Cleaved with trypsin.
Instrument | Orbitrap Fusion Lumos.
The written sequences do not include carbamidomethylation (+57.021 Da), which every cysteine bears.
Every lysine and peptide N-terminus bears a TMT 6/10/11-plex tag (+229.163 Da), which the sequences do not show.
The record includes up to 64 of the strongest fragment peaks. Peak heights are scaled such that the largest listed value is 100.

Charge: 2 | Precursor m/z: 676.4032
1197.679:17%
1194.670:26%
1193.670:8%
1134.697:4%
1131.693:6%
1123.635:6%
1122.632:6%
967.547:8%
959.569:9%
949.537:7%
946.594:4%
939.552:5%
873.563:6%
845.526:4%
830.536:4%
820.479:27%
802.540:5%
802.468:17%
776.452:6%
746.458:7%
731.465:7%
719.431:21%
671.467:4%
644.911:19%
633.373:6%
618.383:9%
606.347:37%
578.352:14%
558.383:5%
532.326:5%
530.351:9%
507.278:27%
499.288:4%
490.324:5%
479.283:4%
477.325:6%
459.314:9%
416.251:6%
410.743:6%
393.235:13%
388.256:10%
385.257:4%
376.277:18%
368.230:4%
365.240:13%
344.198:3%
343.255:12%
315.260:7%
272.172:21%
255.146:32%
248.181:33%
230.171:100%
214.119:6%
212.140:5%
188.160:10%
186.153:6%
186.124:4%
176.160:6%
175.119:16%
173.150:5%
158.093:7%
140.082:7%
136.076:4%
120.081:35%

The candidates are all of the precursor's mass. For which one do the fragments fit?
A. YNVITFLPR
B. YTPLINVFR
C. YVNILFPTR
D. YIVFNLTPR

Which one? A, YNVITFLPR.

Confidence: confident, 99%
Annotated peaks:
- 120.081: imm(F)
- 136.076: imm(Y)
- 158.093: y1-NH3
- 175.119: y1
- 186.124: int NV-CO
- 214.119: int NV
- 230.171: whole tag
- 255.146: y2-NH3
- 272.172: y2
- 365.240: a1
- 368.230: y3-NH3
- 385.257: y3
- 393.235: b1
- 479.283: a2
- 507.278: b2
- 532.326: y4
- 578.352: a3
- 606.347: b3
- 633.373: y5
- 719.431: b4
- 746.458: y6
- 802.468: b5-H2O
- 820.479: b5
- 845.526: y7
- 939.552: a6
- 949.537: b6-H2O
- 959.569: y8
- 967.547: b6